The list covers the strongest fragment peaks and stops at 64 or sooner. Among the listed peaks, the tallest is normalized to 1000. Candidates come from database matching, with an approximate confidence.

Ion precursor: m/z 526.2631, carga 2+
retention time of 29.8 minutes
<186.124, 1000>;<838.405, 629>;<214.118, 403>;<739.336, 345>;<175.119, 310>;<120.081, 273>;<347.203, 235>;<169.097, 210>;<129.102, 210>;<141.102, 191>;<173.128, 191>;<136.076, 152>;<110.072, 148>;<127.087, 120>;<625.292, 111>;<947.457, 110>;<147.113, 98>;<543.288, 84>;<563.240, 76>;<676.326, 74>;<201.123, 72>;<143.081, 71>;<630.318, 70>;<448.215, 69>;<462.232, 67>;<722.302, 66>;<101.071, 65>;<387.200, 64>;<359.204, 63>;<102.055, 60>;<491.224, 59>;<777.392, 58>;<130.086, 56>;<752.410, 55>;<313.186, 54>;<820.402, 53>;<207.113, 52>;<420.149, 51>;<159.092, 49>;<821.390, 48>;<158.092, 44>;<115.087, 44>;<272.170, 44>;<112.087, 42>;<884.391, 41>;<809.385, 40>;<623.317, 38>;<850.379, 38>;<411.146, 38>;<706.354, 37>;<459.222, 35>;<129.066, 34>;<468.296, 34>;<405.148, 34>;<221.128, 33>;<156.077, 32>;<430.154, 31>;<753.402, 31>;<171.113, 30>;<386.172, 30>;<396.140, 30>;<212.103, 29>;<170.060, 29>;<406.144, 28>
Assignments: 175.119 -> y_1, 347.203 -> y_3, 462.232 -> y_4, 625.292 -> y_5, 739.336 -> y_6, 838.405 -> y_7, 214.118 -> b_2, 313.186 -> b_3, 158.092 -> y_1-NH3, 186.124 -> a_2, 112.087 -> Imm-R-NH3, 136.076 -> Imm-Y
Call: NVVNYDTAR
Certainty: 99%
Close rivals: n/a
Mods: none
Calculated monoisotopic mass: 1050.5094 Da
Precursor mass error: +2.1 ppm
Intensity explained: 48%
From protein: ATP-dependent RNA helicase DDX42 (DmRH27, Q9VTC1)
Precursor neutral mass: 1050.512 Da

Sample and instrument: Derived from Drosophila melanogaster. Protein cleavage by trypsin. Data were collected with HCD fragmentation on Q Exactive.